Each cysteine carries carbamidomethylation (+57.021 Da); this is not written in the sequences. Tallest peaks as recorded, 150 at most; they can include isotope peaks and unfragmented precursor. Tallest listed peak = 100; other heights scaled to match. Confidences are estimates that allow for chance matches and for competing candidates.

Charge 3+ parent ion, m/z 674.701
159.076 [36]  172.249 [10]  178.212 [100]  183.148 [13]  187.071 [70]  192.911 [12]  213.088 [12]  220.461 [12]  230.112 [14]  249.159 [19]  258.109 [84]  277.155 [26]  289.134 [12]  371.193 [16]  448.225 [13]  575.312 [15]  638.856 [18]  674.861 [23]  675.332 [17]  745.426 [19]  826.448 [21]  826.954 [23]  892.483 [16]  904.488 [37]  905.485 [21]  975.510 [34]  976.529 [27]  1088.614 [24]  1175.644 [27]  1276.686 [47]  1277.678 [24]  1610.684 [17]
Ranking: {"DAAIYLVTSLASK[GG]AQTQK": "99%"}
Mods: a diglycine remnant of ubiquitin on K13
Chemical formula: C88H148N24O30
Calculated monoisotopic mass: 2021.0793 Da
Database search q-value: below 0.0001
Source protein: Exportin-2 (CSE1L, P55060)
Residues: 428-445
Observed mass: 2021.081 Da
Residues the ladder does not order: D1-A2, Y5-V7, S12-K13, A14-K18
Ions assigned: 575.312: y5 | 904.488: y7 | 975.510: y8 | 1088.614: y9 | 1175.644: y10 | 1276.686: y11 | 638.856: y11 2+ | 826.448: y14 2+ | 187.071: b2 | 258.109: b3 | 371.193: b4 | 159.076: a2 | 230.112: a3 | 249.159: internal IY-CO | 277.155: internal IY | 826.954: y14 2+ M+1 | 905.485: y7 M+1

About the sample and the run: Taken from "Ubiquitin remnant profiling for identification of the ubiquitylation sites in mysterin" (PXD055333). Sampled organism(s): Homo sapiens. Sample details: strain: HEK293T; material: cells; genotype: mysterin RING finger and RZ finger mutant (H4014N/H4509A) overexpression; extract: K-ε-GG ubiquitin remnant peptide enrichment. Digestion of the proteins employed trypsin. The instrument in this experiment was Orbitrap Fusion Lumos; ions were fragmented by HCD.